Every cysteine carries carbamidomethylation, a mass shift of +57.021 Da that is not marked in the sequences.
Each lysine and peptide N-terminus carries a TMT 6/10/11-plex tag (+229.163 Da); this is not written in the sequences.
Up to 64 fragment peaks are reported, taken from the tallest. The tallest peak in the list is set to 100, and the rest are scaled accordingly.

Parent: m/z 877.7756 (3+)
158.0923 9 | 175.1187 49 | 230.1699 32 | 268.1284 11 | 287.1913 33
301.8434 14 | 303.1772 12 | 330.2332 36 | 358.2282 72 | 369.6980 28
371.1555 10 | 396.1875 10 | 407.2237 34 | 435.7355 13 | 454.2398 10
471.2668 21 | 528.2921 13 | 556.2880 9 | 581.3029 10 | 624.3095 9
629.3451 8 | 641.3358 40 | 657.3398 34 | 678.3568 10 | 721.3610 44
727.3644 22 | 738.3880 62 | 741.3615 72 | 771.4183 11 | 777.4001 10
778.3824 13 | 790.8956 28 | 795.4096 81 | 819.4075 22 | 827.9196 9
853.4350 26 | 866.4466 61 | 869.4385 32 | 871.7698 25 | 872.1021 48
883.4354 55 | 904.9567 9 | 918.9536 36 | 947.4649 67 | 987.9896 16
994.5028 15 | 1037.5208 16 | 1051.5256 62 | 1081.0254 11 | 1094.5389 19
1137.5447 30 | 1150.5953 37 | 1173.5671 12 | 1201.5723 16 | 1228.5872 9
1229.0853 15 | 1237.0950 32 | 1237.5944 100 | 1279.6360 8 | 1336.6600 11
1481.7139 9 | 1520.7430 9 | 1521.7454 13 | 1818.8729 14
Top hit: GAP[Oxidation]GERGPSGPSGEVGQAGPP[Oxidation]GPAGAR
Probability correct: 70%
Not ruled out: nothing close
Precursor neutral mass: 2630.305 Da
Peaks accounted for:
158.0923 9 (y1-NH3) | 175.1187 49 (y1) | 230.1699 32 (whole tag) | 268.1284 11 (internal GPP[Oxidation]) | 287.1913 33 (b1)
301.8434 14 (?) | 303.1772 12 (y3) | 330.2332 36 (a2) | 358.2282 72 (b2) | 369.6980 28 (y8 2+)
371.1555 10 (internal AP[Oxidation]GE) | 396.1875 10 (internal P[Oxidation]GPAG) | 407.2237 34 (b6 2+) | 435.7355 13 (b7 2+) | 454.2398 10 (y5-NH3)
471.2668 21 (y5) | 528.2921 13 (b4) | 556.2880 9 (b10 2+) | 581.3029 10 (?) | 624.3095 9 (y7-NH3)
629.3451 8 (a5) | 641.3358 40 (y7) | 657.3398 34 (b5) | 678.3568 10 (?) | 721.3610 44 (y8-NH3)
727.3644 22 (?) | 738.3880 62 (y8) | 741.3615 72 (b14 2+) | 771.4183 11 (?) | 777.4001 10 (?)
778.3824 13 (y9-NH3) | 790.8956 28 (b15 2+) | 795.4096 81 (y9) | 819.4075 22 (b16 2+) | 827.9196 9 (?)
853.4350 26 (b7-NH3) | 866.4466 61 (y10) | 869.4385 32 (?) | 871.7698 25 (precursor-H2O 3+) | 872.1021 48 (precursor-NH3 3+)
883.4354 55 (b17 2+) | 904.9567 9 (?) | 918.9536 36 (b18 2+) | 947.4649 67 (b19 2+) | 987.9896 16 (y22 2+)
994.5028 15 (y11) | 1037.5208 16 (b9-NH3) | 1051.5256 62 (y12) | 1081.0254 11 (b22 2+) | 1094.5389 19 (b10-NH3)
1137.5447 30 (y25 2+) | 1150.5953 37 (y13) | 1173.5671 12 (?) | 1201.5723 16 (?) | 1228.5872 9 (?)
1229.0853 15 (?) | 1237.0950 32 (?) | 1237.5944 100 (?) | 1279.6360 8 (y14) | 1336.6600 11 (y15)
1481.7139 9 (b14) | 1520.7430 9 (y17) | 1521.7454 13 (y17 isotope) | 1818.8729 14 (y21)

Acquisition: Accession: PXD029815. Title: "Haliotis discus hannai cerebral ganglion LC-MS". Sample organism: Haliotis discus hannai. Sample conditions: run type: fraction series; material: cerebral ganglion; time of day: 00:00 (group D) and 12:00 (group L) mixed in TMT set. The protease here was trypsin. Run on LTQ FT, fragmented with HCD.